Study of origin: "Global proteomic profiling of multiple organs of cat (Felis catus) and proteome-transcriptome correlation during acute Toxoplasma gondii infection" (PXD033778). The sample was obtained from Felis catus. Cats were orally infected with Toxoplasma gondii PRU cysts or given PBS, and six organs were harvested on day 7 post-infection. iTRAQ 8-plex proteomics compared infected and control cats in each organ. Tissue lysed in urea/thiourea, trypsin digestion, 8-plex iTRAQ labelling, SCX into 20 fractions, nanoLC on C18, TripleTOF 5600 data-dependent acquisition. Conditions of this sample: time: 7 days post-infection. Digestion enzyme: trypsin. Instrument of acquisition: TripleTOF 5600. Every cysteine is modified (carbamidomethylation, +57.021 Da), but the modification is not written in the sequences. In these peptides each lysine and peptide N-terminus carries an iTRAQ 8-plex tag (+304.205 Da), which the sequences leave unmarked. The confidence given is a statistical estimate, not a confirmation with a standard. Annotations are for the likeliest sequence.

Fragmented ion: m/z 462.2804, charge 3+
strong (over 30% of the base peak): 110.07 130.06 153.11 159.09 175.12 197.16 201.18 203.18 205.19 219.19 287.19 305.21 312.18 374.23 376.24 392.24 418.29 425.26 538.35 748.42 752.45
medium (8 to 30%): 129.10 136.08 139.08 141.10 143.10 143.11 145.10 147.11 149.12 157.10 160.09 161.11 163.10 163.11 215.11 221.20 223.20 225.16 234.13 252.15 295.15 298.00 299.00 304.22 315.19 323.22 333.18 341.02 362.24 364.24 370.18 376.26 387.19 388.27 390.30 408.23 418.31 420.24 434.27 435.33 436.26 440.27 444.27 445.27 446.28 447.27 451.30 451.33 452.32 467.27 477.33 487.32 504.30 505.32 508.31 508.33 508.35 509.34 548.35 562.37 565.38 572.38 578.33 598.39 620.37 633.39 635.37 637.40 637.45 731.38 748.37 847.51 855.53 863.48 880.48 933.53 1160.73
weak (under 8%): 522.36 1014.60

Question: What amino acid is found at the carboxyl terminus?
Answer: It is arginine (R).

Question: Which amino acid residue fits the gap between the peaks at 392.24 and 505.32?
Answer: Between the peaks lies a gap of 113.08, matching leucine or isoleucine (L/I), for which the residue mass is 113.08.

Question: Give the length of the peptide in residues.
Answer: It contains 9 residues.

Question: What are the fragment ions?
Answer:
- b_1, 392.24
- y_1, 175.12
- y_4, 538.35
- imm(H), 110.07
- b_4, 748.42
- y_3, 425.26
- y_6, 752.45
- y_2, 312.18
- b_2-H2O, 487.32
- y_5, 637.40
- y_3-NH3, 408.23
- b_2, 505.32
- b_4-NH3, 731.38
- int LLH, 364.24
- b_3, 633.39
- a_2, 477.33
- y_7-NH3, 863.48

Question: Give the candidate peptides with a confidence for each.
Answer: SLQDVLLHR
Posterior probability: 0.90
Lower-ranked matches: none in contention

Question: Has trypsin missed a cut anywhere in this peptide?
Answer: None.

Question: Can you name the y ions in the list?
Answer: y1, y2, y3, y4, y5 and y6.

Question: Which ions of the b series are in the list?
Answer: b1, b2, b3 and b4.